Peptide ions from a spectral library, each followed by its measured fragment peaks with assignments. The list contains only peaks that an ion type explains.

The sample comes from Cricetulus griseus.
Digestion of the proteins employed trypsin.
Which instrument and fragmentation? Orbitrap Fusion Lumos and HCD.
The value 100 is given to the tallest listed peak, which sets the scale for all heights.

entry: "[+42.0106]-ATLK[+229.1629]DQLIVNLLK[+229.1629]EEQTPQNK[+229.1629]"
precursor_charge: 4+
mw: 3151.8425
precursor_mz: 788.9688
mz: [215.103,230.170,244.093,310.176,334.221,343.227,358.219,376.277,391.735,455.763,471.349,473.292,490.319,521.311,601.351,618.377,685.445,714.434,715.430,780.444,800.472,816.479,836.986,893.527,900.536,928.530,950.549,1000.083,1013.620,1041.614,1056.626,1154.698]
ab: [16,67,11,11,12,20,19,21,14,11,9,15,48,31,35,19,29,14,100,19,33,18,25,9,10,70,24,27,14,57,15,21]
label: ["b2","tag ion","int(DQ)","b3-H2O","b4-H2O++","b4++","y4++","y1","b5-H2O++","b6-H2O++","int(LK[+229.1629])","y2-NH3","y2","b7++","y3-NH3","y3","b4","int(LK[+229.1629]DQ)","y4","y9++","b5","y5","y10++","y11++","a6","b6","y12++","y13++","a7","b7","y14++","b8"]
Confidence in the match: 99%

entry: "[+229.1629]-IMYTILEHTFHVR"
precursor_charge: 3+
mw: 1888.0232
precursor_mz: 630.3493
mz: [120.081,136.076,175.119,230.170,343.256,474.296,637.359,657.359,659.362,710.415,720.395,738.406,796.424,851.492,925.468]
ab: [22,26,37,73,26,54,57,25,45,22,36,100,59,71,30]
label: ["imm. F","imm. Y","y1","tag ion","b1","b2","b3","b9-H2O++","y5","a4","b4-H2O","b4","y6","b5","y7"]
Confidence in the match: 99%

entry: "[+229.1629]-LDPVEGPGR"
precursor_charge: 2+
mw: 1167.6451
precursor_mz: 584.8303
mz: [155.082,158.093,175.119,230.171,312.167,315.260,329.194,343.255,369.189,386.215,458.281,555.335,575.825,626.408,654.403,693.368,694.352,711.379,755.451,783.445,826.406,840.467]
ab: [3,3,9,35,9,8,3,9,7,30,57,7,2,7,9,2,4,100,5,12,4,8]
label: ["int(GP)","y1-NH3","y1","tag ion","y3-NH3","a1","y3","b1","y4-NH3","y4","b2","b3","precursor-H2O++","a4","b4","y7-H2O","y7-NH3","y7","a5","b5","y8","b6"]
Confidence in the match: 99%

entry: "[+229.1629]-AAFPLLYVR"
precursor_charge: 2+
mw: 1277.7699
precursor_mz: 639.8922
mz: [136.075,158.092,175.119,211.144,230.170,257.161,273.212,274.187,301.207,324.228,372.245,420.223,487.291,491.318,519.313,550.335,701.454,729.449,760.470,842.533,907.540,978.577,1005.598]
ab: [33,13,61,16,83,11,22,10,38,18,43,15,10,19,100,10,17,94,41,57,27,37,16]
label: ["imm. Y","y1-NH3","y1","int(PL)","tag ion","y2-NH3","a1","y2","b1","int(PLL)","b2","y3-NH3","int(PLLY)","a3","b3","y4","a5","b5","y6","b6","y7","y8","b7"]
Confidence in the match: 99%

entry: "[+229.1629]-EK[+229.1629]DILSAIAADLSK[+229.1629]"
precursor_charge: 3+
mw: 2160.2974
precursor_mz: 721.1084
mz: [230.171,376.277,416.253,463.308,472.795,529.338,563.848,572.854,576.393,599.367,608.372,664.914,691.420,700.433,762.457,793.465,831.499,833.494,944.583,946.579,1017.616,1057.667,1104.648,1144.700,1215.736]
ab: [50,36,100,47,28,40,33,75,42,27,80,27,30,16,35,13,15,52,8,12,7,7,10,10,11]
label: ["tag ion","y1","b3++","y2","b4++","b5++","b6-H2O++","b6++","y3","b7-H2O++","b7++","b8++","y4","b9++","y5","b11++","b3","y6","b4","y7","y8","b5","y9","b6","b7"]
Confidence in the match: 99%

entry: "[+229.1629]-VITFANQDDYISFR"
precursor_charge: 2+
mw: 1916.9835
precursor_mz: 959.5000
mz: [120.081,136.076,158.092,175.119,207.113,230.170,235.108,301.244,322.187,329.239,409.220,414.328,442.322,525.360,543.370,672.428,685.366,690.438,761.475,800.393,875.519,1228.558,1233.630,1375.625,1476.673,1589.757]
ab: [13,11,6,19,4,100,5,24,4,30,5,3,16,3,10,4,32,9,9,16,4,6,9,7,9,10]
label: ["imm. F","imm. Y","y1-NH3","y1","int(SF-CO)","tag ion","int(SF)","a1","y2","b1","y3","a2","b2","b3-H2O","b3","b4-H2O","y5","b4","b5","y6","b6","y10","b9","y11","y12","y13"]
Confidence in the match: 99%